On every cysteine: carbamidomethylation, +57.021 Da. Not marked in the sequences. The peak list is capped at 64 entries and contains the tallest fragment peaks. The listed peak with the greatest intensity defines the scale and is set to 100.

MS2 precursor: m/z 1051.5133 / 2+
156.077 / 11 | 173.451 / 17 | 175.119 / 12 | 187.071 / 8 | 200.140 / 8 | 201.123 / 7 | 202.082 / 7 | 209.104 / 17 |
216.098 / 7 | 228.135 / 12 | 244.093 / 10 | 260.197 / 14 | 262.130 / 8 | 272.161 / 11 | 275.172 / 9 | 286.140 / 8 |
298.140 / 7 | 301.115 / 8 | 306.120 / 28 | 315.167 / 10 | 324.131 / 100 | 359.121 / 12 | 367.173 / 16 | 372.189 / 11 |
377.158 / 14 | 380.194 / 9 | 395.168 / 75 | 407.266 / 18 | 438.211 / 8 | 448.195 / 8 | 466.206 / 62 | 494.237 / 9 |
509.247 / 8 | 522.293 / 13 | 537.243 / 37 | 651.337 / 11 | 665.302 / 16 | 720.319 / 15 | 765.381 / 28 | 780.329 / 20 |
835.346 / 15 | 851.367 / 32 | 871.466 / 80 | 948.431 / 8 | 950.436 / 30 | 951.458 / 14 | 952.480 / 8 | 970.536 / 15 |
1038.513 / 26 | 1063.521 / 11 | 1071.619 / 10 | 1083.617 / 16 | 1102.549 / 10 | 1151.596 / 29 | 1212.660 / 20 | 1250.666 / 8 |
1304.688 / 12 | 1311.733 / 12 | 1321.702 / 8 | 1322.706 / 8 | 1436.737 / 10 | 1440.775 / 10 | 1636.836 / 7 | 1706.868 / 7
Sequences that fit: {"ADHAAAQDAVLSSVNEDFLK isolated at M+1": "very likely, 90%"}
Mods: none
Formula: C90H141N25O33
Calculated monoisotopic mass: 2100.0124 Da
Matched intensity: 65%
Bond coverage: 15 of 19
Neutral mass: 2101.012 Da (M+1 peak)
Interpreted peaks:
156.077 / 11 [none] | 173.451 / 17 [none] | 175.119 / 12 [none] | 187.071 / 8 [b(2)] | 200.140 / 8 [none] | 201.123 / 7 [internal LS] | 202.082 / 7 [none] | 209.104 / 17 [internal HA] |
216.098 / 7 [internal QD-28] | 228.135 / 12 [none] | 244.093 / 10 [internal QD] | 260.197 / 14 [y(2)] | 262.130 / 8 [none] | 272.161 / 11 [none] | 275.172 / 9 [none] | 286.140 / 8 [internal DAV] |
298.140 / 7 [none] | 301.115 / 8 [none] | 306.120 / 28 [b(3)-18] | 315.167 / 10 [none] | 324.131 / 100 [b(3)] | 359.121 / 12 [internal NED] | 367.173 / 16 [a(4)] | 372.189 / 11 [none] |
377.158 / 14 [b(4)-18] | 380.194 / 9 [none] | 395.168 / 75 [b(4)] | 407.266 / 18 [y(3)] | 438.211 / 8 [a(5)] | 448.195 / 8 [b(5)-18] | 466.206 / 62 [b(5)] | 494.237 / 9 [none] |
509.247 / 8 [a(6)] | 522.293 / 13 [y(4)] | 537.243 / 37 [b(6)] | 651.337 / 11 [y(5)] | 665.302 / 16 [b(7)] | 720.319 / 15 [none] | 765.381 / 28 [y(6)] | 780.329 / 20 [b(8)] |
835.346 / 15 [none] | 851.367 / 32 [b(9)] | 871.466 / 80 [none] | 948.431 / 8 [none] | 950.436 / 30 [b(10)] | 951.458 / 14 [none] | 952.480 / 8 [none] | 970.536 / 15 [none] |
1038.513 / 26 [y(9)] | 1063.521 / 11 [b(11)] | 1071.619 / 10 [none] | 1083.617 / 16 [none] | 1102.549 / 10 [none] | 1151.596 / 29 [y(10)] | 1212.660 / 20 [none] | 1250.666 / 8 [y(11)] |
1304.688 / 12 [y(12)-17] | 1311.733 / 12 [none] | 1321.702 / 8 [y(12)] | 1322.706 / 8 [y(12) isotope] | 1436.737 / 10 [y(13)] | 1440.775 / 10 [none] | 1636.836 / 7 [none] | 1706.868 / 7 [y(16)]

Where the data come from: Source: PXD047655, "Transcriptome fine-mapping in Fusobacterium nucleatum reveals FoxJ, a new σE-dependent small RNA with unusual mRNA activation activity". The sample was obtained from Fusobacterium nucleatum subsp. nucleatum ATCC 23726. Sample conditions: strain: ATCC 23726; material: cells; genome: NZ_CP028109.1. Digested with trypsin. The fragmentation method was HCD, and the measurements were made on Orbitrap Fusion.